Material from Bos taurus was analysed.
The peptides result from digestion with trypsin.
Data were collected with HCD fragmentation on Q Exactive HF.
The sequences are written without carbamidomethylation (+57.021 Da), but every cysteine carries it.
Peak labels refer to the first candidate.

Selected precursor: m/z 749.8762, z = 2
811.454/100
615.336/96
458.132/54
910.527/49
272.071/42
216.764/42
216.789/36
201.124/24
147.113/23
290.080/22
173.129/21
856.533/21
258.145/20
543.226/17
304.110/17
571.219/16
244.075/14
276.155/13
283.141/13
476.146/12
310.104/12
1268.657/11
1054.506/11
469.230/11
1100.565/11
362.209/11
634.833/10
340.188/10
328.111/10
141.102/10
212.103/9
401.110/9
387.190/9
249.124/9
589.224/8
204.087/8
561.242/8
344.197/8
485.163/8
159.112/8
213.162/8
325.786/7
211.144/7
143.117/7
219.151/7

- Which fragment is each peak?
  147.113 -> y1; 276.155 -> y2; 615.336 -> y5; 811.454 -> y7; 910.527 -> y8; 290.080 -> b2; 476.146 -> b4; 589.224 -> b5; 258.145 -> y2-18; 387.190 -> y3-18; 272.071 -> b2-18; 401.110 -> b3-18; 458.132 -> b4-18; 571.219 -> b5-18; 211.144 -> internal-PL; 213.162 -> internal-IV; 340.188 -> internal-PLE; 469.230 -> internal-PLEE

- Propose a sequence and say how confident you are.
  ECEGIVPVPLEEK
How sure: 99%

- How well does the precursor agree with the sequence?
  Calculation gives m/z 749.8765, hence an error of -0.4 ppm.

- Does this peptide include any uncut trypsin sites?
  No, none.

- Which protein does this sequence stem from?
  Small ribosomal subunit protein bS6m (MRPS6, P82931), residues 104 to 116.